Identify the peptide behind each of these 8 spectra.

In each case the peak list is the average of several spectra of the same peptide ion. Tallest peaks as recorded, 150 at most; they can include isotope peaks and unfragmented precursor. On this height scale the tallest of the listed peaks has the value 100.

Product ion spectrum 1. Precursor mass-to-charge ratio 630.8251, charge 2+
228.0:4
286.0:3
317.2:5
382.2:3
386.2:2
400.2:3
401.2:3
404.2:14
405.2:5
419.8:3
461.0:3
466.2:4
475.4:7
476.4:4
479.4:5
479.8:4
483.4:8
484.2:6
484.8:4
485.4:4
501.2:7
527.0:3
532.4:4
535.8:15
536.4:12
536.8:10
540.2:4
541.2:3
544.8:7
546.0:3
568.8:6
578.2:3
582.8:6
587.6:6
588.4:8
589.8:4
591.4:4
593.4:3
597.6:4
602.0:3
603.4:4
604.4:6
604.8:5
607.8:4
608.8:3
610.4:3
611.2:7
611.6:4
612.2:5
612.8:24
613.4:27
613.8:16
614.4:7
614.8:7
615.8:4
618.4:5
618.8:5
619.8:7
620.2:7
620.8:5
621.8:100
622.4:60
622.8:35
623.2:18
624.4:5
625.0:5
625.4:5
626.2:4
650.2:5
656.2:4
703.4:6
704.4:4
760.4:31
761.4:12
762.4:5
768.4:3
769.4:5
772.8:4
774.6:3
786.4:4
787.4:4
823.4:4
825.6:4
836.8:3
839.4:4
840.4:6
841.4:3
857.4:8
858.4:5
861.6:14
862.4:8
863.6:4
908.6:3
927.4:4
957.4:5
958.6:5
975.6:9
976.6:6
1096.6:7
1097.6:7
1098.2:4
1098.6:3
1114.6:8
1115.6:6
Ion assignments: 317.2 y3, 404.2 y4, 475.4 y5, 588.4 y6, 703.4 y7, 760.4 y8, 861.6 y9, 975.6 y10, 400.2 b4, 501.2 b5, 786.4 b8, 857.4 b9, 1114.6 b12, 535.8 y11-H2O^2, 382.2 b4-H2O, 768.4 b8-H2O, 769.4 b8-NH3, 839.4 b9-H2O, 840.4 b9-NH3, 927.4 b10-NH3, 1096.6 b12-H2O, 621.8 prec-H2O^2, 405.2 y4 13C, 761.4 y8 13C, 841.4 b9-NH3 13C, 858.4 b9 13C, 862.4 y9 13C, 976.6 y10 13C, 1115.6 b12 13C
Leading candidate: GDLNTGDLASAVK
How sure: 99%
Modifications: none | Molecular formula: C52H89N15O21 | Residues the ladder does not order: G1-L3, A11-V12

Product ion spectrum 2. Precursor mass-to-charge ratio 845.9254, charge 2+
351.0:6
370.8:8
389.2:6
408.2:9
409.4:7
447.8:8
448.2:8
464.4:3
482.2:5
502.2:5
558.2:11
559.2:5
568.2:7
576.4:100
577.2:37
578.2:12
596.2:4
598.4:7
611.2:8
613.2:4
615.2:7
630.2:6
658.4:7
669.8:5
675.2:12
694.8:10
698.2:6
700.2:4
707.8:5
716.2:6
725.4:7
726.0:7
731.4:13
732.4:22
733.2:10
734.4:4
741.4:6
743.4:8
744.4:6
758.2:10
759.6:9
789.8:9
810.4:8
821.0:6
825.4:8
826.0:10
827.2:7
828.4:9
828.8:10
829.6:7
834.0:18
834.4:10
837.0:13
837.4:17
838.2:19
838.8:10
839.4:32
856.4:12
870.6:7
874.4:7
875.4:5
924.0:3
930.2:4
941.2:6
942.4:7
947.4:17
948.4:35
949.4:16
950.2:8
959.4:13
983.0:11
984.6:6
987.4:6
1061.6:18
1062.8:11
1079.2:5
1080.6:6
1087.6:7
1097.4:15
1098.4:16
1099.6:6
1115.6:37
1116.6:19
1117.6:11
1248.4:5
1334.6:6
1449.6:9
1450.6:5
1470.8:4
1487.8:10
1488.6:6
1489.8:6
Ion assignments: 351.0 y3, 408.2 y4, 576.4 y6, 675.2 y7, 732.4 y8, 948.4 y10, 1061.6 y11, 1334.6 y13, 1449.6 y14, 630.2 b5, 743.4 b6, 959.4 b8, 1115.6 b10, 1487.8 b14, 558.2 y6-H2O, 658.4 y7-NH3, 613.2 b5-NH3, 942.4 b8-NH3, 1097.4 b10-H2O, 1098.4 b10-NH3, 1470.8 b14-NH3, 837.0 prec-H2O^2, 949.4 y10 13C, 1099.6 b10-NH3 13C, 1116.6 b10 13C, 1450.6 y14 13C
Leading candidate: LQDSWITDGVPAGFGK
How sure: 99%
Modifications: none | Molecular formula: C77H115N19O24 | Residues the ladder does not order: L1-Q2, S4-W5, T7-D8, P11-A12, G15-K16

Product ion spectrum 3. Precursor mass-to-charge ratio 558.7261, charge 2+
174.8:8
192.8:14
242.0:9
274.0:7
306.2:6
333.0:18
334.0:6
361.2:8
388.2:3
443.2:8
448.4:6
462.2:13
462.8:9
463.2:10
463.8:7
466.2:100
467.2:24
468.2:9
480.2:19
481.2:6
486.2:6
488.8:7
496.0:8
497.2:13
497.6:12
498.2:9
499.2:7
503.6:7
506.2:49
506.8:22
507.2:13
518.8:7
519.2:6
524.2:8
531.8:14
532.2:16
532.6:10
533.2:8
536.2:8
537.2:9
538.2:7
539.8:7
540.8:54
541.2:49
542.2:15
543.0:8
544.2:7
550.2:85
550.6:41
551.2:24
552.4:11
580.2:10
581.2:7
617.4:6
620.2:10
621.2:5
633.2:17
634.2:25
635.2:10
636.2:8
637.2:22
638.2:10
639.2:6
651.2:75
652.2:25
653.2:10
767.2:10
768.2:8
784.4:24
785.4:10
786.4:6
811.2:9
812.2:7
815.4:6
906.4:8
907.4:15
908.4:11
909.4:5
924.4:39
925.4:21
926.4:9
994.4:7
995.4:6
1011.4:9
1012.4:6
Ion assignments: 306.2 y3, 466.2 y4, 580.2 y5, 637.2 y6, 784.4 y7, 333.0 b3, 480.2 b4, 537.2 b5, 651.2 b6, 811.2 b7, 924.4 b8, 1011.4 b9, 620.2 y6-NH3, 462.2 b4-H2O, 519.2 b5-H2O, 633.2 b6-H2O, 634.2 b6-NH3, 906.4 b8-H2O, 907.4 b8-NH3, 994.4 b9-NH3, 550.6 prec-NH3^2, 467.2 y4 13C, 481.2 b4 13C, 621.2 y6-NH3 13C, 635.2 b6-NH3 13C, 638.2 y6 13C, 652.2 b6 13C, 785.4 y7 13C, 925.4 b8 13C, 995.4 b9-NH3 13C, 1012.4 b9 13C
Leading candidate: AC[+57.0215]TFGNC[+57.0215]ISS
How sure: 99%
Modifications: carbamidomethylation on C2 and carbamidomethylation on C7 | Molecular formula: C44H69N13O17S2 | Residues the ladder does not order: A1-T3

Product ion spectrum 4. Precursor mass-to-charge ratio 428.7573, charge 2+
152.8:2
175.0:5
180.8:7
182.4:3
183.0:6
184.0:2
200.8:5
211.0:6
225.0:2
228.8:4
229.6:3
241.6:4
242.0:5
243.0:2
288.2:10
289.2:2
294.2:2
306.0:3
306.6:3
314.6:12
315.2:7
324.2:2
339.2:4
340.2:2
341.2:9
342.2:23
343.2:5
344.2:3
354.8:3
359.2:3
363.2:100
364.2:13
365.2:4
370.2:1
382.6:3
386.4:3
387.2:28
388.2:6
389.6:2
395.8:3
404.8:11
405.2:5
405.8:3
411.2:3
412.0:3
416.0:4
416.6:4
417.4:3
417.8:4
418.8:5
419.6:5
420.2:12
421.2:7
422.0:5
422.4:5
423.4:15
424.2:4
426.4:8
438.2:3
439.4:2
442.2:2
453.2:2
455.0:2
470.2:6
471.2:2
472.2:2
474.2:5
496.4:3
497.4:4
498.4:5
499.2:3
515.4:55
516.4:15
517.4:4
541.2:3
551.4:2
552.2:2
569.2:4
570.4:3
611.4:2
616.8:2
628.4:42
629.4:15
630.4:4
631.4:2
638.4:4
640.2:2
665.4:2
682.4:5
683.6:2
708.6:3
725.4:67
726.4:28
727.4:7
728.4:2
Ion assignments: 288.2 y2, 387.2 y3, 515.4 y4, 628.4 y5, 314.6 y5^2, 725.4 y6, 363.2 y6^2, 342.2 b3, 470.2 b4, 569.2 b5, 682.4 b6, 324.2 b3-H2O, 453.2 b4-NH3, 665.4 b6-NH3, 388.2 y3 13C, 471.2 b4 13C, 516.4 y4 13C, 629.4 y5 13C, 683.6 b6 13C, 726.4 y6 13C
Leading candidate: MPIQVIR
How sure: 99%
Modifications: none | Molecular formula: C38H69N11O9S | Residues the ladder does not order: none

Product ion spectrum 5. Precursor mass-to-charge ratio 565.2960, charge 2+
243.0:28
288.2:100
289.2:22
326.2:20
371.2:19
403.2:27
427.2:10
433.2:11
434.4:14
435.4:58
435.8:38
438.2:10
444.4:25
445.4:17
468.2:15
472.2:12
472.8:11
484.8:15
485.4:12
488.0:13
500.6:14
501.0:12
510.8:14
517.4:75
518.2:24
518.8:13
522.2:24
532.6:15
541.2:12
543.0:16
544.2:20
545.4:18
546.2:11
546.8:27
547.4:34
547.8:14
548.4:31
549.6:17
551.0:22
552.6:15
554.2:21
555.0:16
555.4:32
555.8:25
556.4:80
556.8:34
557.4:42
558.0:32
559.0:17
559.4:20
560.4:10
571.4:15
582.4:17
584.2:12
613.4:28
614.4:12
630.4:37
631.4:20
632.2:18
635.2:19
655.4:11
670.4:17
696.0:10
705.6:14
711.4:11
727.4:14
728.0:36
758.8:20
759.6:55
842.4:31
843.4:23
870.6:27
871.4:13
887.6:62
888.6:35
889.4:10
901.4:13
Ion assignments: 288.2 y2, 403.2 y3, 517.4 y4, 630.4 y5, 759.6 y6, 887.6 y7, 243.0 b2, 371.2 b3, 613.4 b5, 727.4 b6, 842.4 b7, 556.4 prec-H2O^2, 614.4 b5 13C, 631.4 y5 13C, 888.6 y7 13C
Leading candidate: LEQEINDLR
How sure: 99%
Modifications: none | Molecular formula: C47H80N14O18 | Residues the ladder does not order: L1-E2, L8-R9

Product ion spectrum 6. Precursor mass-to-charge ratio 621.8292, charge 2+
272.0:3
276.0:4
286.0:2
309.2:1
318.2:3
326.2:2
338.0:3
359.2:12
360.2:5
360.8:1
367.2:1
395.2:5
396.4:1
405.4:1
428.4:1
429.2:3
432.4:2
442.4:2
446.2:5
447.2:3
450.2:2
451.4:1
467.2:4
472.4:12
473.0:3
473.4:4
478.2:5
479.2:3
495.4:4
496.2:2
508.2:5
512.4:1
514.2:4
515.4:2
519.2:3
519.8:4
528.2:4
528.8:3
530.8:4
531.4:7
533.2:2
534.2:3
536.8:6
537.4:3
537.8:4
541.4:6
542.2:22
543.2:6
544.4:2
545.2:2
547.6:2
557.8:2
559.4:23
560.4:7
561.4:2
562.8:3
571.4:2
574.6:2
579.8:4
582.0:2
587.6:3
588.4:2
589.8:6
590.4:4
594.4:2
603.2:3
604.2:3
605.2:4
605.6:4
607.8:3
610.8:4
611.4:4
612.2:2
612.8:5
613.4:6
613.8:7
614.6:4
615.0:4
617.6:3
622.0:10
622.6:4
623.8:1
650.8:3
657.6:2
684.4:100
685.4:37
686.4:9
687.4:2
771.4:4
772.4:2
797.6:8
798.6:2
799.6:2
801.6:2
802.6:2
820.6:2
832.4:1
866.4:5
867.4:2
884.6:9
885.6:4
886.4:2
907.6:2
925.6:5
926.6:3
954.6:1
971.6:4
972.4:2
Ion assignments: 359.2 y3, 472.4 y4, 684.4 y6, 797.6 y7, 925.6 y8, 318.2 b3, 446.2 b4, 559.4 b5, 771.4 b7, 884.6 b8, 971.6 b9, 429.2 b4-NH3, 541.4 b5-H2O, 542.2 b5-NH3, 543.2 b5-NH3 13C, 560.4 b5 13C, 685.4 y6 13C, 772.4 b7 13C, 798.6 y7 13C, 885.6 b8 13C, 926.6 y8 13C, 972.4 b9 13C
Leading candidate: LGM[+15.9949]QIPDLSPR
How sure: 99%
Modifications: oxidation on M3 | Molecular formula: C53H91N15O17S | Residues the ladder does not order: L1-M3, P6-D7, P10-R11

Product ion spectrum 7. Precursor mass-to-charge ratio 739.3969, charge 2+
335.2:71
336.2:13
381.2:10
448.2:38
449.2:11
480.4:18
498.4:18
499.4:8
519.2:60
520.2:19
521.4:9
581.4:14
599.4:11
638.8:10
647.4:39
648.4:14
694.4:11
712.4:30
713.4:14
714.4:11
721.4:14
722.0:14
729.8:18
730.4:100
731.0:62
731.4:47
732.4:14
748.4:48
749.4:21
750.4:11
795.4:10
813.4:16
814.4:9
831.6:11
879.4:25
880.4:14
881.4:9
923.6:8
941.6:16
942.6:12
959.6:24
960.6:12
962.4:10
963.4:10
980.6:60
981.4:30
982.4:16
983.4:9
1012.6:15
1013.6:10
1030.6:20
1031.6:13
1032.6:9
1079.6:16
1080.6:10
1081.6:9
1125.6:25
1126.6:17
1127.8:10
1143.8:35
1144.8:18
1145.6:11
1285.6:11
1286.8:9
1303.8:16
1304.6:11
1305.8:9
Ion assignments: 335.2 y2, 448.2 y3, 519.2 y4, 647.4 y5, 748.4 y6, 879.4 y7, 980.6 y8, 1079.6 y9, 498.4 b5, 599.4 b6, 831.6 b8, 959.6 b9, 1030.6 b10, 1143.8 b11, 1303.8 b12, 381.2 b4-H2O, 480.4 b5-H2O, 581.4 b6-H2O, 712.4 b7-H2O, 813.4 b8-H2O, 941.6 b9-H2O, 1012.6 b10-H2O, 1125.6 b11-H2O, 730.4 prec-H2O^2, 449.2 y3 13C, 499.4 b5 13C, 520.2 y4 13C, 648.4 y5 13C, 713.4 b7-H2O 13C, 749.4 y6 13C, 814.4 b8-H2O 13C, 880.4 y7 13C, 942.6 b9-H2O 13C, 960.6 b9 13C, 981.4 y8 13C, 1031.6 b10 13C, 1080.6 y9 13C, 1126.6 b11-H2O 13C, 1144.8 b11 13C
Leading candidate: LATLVTMTQALC[+57.0215]R
How sure: 99%
Modifications: carbamidomethylation on C12 | Molecular formula: C62H112N18O19S2 | Residues the ladder does not order: L1-L4

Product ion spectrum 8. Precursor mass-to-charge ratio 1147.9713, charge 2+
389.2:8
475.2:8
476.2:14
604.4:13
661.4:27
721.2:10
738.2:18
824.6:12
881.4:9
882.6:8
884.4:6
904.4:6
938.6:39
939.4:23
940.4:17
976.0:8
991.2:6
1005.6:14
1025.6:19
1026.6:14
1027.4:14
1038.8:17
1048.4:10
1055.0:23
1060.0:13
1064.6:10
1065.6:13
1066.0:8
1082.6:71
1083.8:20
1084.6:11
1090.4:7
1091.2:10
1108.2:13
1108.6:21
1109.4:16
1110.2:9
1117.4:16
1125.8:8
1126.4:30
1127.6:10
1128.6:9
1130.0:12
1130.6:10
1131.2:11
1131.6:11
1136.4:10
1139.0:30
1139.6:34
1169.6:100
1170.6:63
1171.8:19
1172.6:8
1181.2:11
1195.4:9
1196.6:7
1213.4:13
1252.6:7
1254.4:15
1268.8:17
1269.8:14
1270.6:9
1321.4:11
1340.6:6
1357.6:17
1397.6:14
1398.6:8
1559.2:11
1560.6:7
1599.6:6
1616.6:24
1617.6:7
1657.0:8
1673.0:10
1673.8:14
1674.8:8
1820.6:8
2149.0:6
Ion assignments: 475.2 y4, 604.4 y5, 661.4 y6, 824.6 y7, 881.4 y8, 938.6 y9, 1025.6 y10, 1082.6 y11, 1169.6 y12, 1268.8 y13, 1397.6 y14, 1673.0 y16, 976.0 y18^2, 1055.0 y20^2, 738.2 b7, 1027.4 b9, 1126.4 b10, 1213.4 b11, 1357.6 b13, 1820.6 b18, 2149.0 b21, 1064.6 y11-H2O, 1065.6 y11-NH3, 1108.6 b10-H2O, 1195.4 b11-H2O, 1252.6 b12-H2O, 1340.6 b13-NH3, 1616.6 b16-H2O, 1673.8 b17-H2O, 1139.0 prec-H2O^2, 939.4 y9 13C, 1026.6 y10 13C, 1109.4 b10-H2O 13C, 1127.6 b10 13C, 1170.6 y12 13C, 1196.6 b11-H2O 13C, 1269.8 y13 13C, 1398.6 y14 13C, 1617.6 b16-H2O 13C, 1674.8 b17-H2O 13C
Leading candidate: ADTGDYDC[+57.0215]EVSGSGGYGENTIK
How sure: 99%
Modifications: carbamidomethylation on C8 | Molecular formula: C93H139N25O41S | Residues the ladder does not order: A1-D2, T3-G4, D5-Y6, N19-I21

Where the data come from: Species of origin: Danio rerio. Fragmented by CID. Fragment m/z values are accurate only to about 0.5.